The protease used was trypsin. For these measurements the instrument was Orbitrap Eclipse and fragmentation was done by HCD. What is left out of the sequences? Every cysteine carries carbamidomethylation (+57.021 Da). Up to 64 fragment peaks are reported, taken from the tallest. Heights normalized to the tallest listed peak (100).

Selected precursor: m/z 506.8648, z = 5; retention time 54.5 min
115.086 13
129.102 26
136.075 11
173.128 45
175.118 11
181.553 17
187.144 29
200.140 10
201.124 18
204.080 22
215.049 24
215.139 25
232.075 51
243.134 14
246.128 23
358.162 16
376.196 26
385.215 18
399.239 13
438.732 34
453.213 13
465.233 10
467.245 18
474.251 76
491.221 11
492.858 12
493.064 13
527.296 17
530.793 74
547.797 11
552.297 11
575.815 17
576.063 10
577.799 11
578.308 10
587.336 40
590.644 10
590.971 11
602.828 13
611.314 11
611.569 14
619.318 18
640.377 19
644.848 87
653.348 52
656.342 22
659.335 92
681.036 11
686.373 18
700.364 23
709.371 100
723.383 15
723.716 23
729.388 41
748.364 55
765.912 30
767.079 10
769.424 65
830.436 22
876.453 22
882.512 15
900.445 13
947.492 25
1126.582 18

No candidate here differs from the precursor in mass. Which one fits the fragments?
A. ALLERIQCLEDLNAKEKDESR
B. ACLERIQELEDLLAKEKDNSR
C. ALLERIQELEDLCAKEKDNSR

Choose B, ACLERIQELEDLLAKEKDNSR.

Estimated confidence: very high
Fragment annotation:
175.118  y1
376.196  y3
491.221  y4
619.318  y5
748.364  y6
876.453  y7
438.732  y7^2
947.492  y8
474.251  y8^2
530.793  y9^2
587.336  y10^2
644.848  y11^2
709.371  y12^2
765.912  y13^2
830.436  y14^2
686.373  y17^3
729.388  y18^3
767.079  y19^3
232.075  b2
700.364  y12-H2O^2
204.080  a2
200.140  internal AK
215.139  internal LE-CO
243.134  internal LE
358.162  internal LED
399.239  internal LER
527.296  internal ERIQ